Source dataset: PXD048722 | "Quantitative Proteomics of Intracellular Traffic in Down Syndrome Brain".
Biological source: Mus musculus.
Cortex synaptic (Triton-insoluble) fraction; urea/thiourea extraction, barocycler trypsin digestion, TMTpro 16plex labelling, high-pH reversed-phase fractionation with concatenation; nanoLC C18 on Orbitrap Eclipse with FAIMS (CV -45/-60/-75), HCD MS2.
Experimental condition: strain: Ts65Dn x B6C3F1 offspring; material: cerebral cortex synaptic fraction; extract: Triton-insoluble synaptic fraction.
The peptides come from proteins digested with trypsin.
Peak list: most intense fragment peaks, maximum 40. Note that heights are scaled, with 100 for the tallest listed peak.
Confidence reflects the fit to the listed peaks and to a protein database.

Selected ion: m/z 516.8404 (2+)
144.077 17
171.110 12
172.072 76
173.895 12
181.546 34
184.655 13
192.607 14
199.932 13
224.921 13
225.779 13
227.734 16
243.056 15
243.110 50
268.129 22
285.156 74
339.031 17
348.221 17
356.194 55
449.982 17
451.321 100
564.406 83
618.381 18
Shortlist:
1. GNLALLK(tmtpro) 0.98
Chemical formula: C41[13C]7H86N10[15N]2O12
Calculated monoisotopic mass: 1031.6664 Da
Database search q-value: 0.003
Neutral mass: 1031.666 Da
Order taken from the database: G1-N2
Assigned peaks: {"y1": 451.321, "y2": 564.406, "b2": 172.072, "b3": 285.156, "b4": 356.194, "b3-NH3": 268.129, "a2": 144.077}